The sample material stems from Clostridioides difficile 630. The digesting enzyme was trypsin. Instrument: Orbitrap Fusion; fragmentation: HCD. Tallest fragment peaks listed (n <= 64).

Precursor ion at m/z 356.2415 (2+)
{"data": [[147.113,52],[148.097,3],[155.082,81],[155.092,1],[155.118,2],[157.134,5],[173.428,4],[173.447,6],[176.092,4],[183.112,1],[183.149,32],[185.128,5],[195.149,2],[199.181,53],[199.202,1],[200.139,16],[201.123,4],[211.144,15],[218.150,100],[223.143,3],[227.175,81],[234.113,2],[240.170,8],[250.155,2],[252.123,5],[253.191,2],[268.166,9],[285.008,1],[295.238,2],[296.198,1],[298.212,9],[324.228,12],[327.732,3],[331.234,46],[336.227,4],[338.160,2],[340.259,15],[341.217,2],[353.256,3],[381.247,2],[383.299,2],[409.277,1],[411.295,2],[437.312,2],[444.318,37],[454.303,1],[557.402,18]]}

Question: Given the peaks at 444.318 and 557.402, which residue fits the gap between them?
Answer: The gap is 113.084, which matches leucine or isoleucine (L/I), residue mass 113.084.

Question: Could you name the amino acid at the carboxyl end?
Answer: K, that is, lysine.

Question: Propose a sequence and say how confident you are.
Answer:
  GPILLAK | almost certain

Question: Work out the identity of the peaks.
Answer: [(147.113, "y1 +K"), (218.150, "y2 +A"), (331.234, "y3 +L"), (444.318, "y4 +L"), (557.402, "y5 +I"), (327.732, "y6++ +P"), (155.082, "b2 +GP"), (268.166, "b3 +I"), (381.247, "b4 +L"), (200.139, "y2-H2O"), (201.123, "y2-NH3"), (250.155, "b3-H2O"), (240.170, "a3"), (353.256, "a4"), (157.134, "internal LA-CO"), (183.149, "internal PI-CO"), (185.128, "internal LA"), (199.181, "internal IL-CO"), (211.144, "internal PI"), (227.175, "internal IL"), (298.212, "internal LLA"), (324.228, "internal PIL"), (340.259, "internal ILL"), (411.295, "internal ILLA"), (437.312, "internal PILL")]

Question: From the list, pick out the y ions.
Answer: y1, y2, y3, y4, y5 and y6.